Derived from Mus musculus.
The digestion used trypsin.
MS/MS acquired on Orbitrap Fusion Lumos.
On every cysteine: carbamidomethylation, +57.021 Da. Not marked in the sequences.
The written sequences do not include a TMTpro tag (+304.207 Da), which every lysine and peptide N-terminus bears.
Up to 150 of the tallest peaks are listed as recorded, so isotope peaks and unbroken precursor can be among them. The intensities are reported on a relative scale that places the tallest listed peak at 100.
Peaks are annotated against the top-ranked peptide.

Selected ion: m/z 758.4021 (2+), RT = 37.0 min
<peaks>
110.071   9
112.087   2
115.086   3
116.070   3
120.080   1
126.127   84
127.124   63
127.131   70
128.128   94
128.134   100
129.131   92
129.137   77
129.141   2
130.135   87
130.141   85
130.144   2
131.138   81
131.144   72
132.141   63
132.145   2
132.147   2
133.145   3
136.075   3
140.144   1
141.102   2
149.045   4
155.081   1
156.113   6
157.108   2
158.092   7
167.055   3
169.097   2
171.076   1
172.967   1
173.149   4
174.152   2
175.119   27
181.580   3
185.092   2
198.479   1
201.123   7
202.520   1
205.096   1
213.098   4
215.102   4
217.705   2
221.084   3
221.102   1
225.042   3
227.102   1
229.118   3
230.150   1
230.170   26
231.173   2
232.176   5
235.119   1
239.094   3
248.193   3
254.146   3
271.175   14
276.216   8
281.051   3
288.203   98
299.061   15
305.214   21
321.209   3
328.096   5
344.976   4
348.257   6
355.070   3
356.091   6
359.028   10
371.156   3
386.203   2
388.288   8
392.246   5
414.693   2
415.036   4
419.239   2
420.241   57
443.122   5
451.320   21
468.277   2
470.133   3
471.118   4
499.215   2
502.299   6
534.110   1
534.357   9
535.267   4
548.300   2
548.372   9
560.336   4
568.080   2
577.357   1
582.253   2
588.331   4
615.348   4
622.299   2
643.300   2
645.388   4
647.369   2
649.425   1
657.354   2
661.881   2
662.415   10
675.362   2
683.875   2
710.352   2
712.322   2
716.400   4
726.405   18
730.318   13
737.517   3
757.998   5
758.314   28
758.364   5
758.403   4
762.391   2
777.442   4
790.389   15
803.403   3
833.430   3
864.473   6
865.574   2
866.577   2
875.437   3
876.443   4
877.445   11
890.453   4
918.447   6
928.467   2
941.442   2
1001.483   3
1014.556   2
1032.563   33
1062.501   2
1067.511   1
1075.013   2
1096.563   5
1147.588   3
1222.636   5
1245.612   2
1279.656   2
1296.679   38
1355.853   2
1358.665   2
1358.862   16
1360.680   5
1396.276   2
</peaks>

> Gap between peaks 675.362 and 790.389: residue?
The residue matching the gap of 115.027 is aspartate (D), residue mass 115.027.

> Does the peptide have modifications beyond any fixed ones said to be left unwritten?
Yes, as follows: oxidation on M7.

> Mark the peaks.
451.320 y1
928.467 y5
1096.563 y7
420.241 b1
588.331 b3
675.362 b4
790.389 b5
918.447 b6
534.357 y2-CH4SO
662.415 y3-CH4SO
777.442 y4-CH4SO
864.473 y5-CH4SO
1032.563 y7-CH4SO
657.354 b4-H2O
1001.483 b7-CH4SO
392.246 a1
560.336 a3
647.369 a4
762.391 a5
890.453 a6
726.405 precursor-CH4SO 2+
758.403 precursor 2+
305.214 whole tag
126.127 tag reporter
127.124 tag reporter
127.131 tag reporter
128.128 tag reporter
128.134 tag reporter
129.131 tag reporter
129.137 tag reporter
129.141 tag reporter
130.135 tag reporter
130.141 tag reporter
130.144 tag reporter
131.138 tag reporter
131.144 tag reporter
132.141 tag reporter
132.145 tag reporter
132.147 tag reporter
133.145 tag reporter

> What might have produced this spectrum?
DPASDQM(+15.99)K, 0.99

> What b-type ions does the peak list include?
b1, b3, b4, b5 and b6.